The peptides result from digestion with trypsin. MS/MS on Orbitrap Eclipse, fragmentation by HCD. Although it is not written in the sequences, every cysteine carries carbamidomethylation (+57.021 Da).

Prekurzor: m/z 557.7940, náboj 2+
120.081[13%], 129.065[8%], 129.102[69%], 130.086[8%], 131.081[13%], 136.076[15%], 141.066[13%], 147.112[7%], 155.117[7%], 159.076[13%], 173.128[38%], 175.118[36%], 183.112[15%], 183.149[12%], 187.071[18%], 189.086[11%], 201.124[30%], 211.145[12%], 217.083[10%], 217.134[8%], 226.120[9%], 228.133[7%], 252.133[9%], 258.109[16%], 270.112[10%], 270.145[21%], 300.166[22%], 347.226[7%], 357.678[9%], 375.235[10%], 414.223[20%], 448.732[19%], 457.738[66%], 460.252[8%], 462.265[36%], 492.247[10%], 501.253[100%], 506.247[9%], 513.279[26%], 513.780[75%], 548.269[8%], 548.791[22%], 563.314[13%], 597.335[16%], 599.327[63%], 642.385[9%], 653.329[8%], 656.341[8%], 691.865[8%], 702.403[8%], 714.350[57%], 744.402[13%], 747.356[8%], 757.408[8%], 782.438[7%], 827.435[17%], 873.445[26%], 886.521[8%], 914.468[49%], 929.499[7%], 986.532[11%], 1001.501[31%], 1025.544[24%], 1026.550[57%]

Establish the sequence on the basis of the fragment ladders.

Given a precursor m/z of 557.7940 and a charge of 2+, the neutral mass equals 1113.573 Da.

y ladder (C-terminus first), start = water + proton (19.018):
y1 175.118: +156.100 = R
y3 375.235: +200.117 = a gap consistent with L/I + S, or T + V
y4 462.265: +87.030 = S
y5 599.327: +137.062 = H
y6 714.350: +115.023 = D
y7 827.435: +113.085 = L/I
y8 914.468: +87.033 = S
y9 1001.501: +87.033 = S
Subtract the last y ion from the whole peptide (MH+): 113.08 = L/I

b series | from N-terminus | start H+ (1.007):
b2 201.124: +200.117 = a gap consistent with L/I + S, or T + V
b ion 653.329: +452.205 = a stretch of undetermined residues

Reading, N- to C-terminus: LSSLDHS<200.117>R (unresolved stretches are given as masses). L stands for leucine or isoleucine, which have the same mass.

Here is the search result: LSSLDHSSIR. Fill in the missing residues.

SI weighs 200.116, for the gap of 200.117.
Whole peptide: calculated 1113.578 Da, measured 1113.573.

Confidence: 99%
Peak annotations: 173.128 -> a2, 175.118 -> y1, 183.112 -> b2-H2O, 201.124 -> b2, 270.145 -> b3-H2O, 300.166 -> y5(2+), 357.678 -> y6(2+), 375.235 -> y3, 414.223 -> y7(2+), 448.732 -> y8-H2O(2+), 457.738 -> y8(2+), 462.265 -> y4, 492.247 -> y9-H2O(2+), 501.253 -> y9(2+), 548.791 -> prec-H2O(2+), 599.327 -> y5, 653.329 -> b6, 714.350 -> y6, 827.435 -> y7, 914.468 -> y8, 1001.501 -> y9